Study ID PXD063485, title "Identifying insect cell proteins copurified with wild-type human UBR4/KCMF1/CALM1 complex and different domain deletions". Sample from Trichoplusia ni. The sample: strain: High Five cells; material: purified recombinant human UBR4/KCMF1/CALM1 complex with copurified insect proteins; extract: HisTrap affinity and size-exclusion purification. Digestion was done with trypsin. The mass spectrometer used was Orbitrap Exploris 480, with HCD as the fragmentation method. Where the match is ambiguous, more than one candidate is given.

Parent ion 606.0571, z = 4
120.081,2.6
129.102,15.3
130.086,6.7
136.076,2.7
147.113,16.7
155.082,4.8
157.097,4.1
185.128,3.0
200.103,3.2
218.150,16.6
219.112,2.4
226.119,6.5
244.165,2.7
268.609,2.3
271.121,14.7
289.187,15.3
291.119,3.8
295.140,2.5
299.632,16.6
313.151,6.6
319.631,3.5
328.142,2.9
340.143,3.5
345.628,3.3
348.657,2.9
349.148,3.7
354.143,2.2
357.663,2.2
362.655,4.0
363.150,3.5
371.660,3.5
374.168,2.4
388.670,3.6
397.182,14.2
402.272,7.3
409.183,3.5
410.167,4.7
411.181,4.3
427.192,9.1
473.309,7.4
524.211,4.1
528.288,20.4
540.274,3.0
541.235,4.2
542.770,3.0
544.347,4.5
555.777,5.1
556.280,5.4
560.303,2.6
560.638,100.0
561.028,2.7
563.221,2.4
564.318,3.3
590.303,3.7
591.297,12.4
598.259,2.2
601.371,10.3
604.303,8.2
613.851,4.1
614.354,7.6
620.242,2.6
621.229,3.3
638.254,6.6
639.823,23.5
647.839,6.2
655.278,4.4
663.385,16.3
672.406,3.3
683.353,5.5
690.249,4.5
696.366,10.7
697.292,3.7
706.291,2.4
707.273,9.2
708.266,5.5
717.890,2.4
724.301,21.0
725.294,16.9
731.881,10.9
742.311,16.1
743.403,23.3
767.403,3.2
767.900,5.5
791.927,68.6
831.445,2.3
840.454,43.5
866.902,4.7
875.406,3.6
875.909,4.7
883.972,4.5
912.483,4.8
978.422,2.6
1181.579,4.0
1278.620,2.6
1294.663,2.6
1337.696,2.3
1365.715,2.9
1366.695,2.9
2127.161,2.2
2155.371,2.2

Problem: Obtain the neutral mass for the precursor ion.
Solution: 2420.199 Da, where the mass equals 4 times (m/z − 1.00728).

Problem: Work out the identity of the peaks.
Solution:
ion	m/z
y_1 +K	147.113
y_2 +A	218.150
y_3 +A	289.187
y_4 +L	402.272
y_5 +A	473.309
y_6 +A	544.347
y_7 +G	601.371
y_8 +A	672.406
y_14^2	564.318
y_15^2 +V	613.851
y_16^2 +V	663.385
y_17^2 +C(cam)	743.403
y_18^2 +P	791.927
y_18^3	528.288
y_19^2 +P	840.454
y_19^3	560.638
y_20^2 +S	883.972
y_21^2 +G	912.483
b_2 +PG	155.082
b_3 +A	226.119
b_4 +S	313.151
b_5 +N	427.192
b_6 +N	541.235
b_7 +G	598.259
b_8 +G	655.278
b_9 +S	742.311
b_20^2	875.406
y_1-H2O	129.102
y_1-NH3	130.086
b_4-H2O	295.140
b_5-H2O	409.183
b_5-NH3	410.167
b_6-NH3	524.211
b_8-NH3	638.254
b_9-H2O	724.301
b_9-NH3	725.294
b_20-NH3^2	866.902
AL internal	185.128
AGA internal	200.103
b_20^2 13C	875.909

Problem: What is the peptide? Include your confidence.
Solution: PGASNNGGSPPC(cam)VVRGGAGGAGAALAAK (confidence 0.99)

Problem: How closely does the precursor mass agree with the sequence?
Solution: From the calculated m/z, 606.0567, an error of +0.6 ppm follows.

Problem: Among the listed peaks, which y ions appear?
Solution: y1, y2, y3, y4, y5, y6, y7, y8, y14, y15, y16, y17, y18, y19, y20 and y21.

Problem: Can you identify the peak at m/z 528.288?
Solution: m/z 528.288 is labelled y_18^3, which refers to the last 18 residues (PCVVRGGAGGAGAALAAK), charge 3+.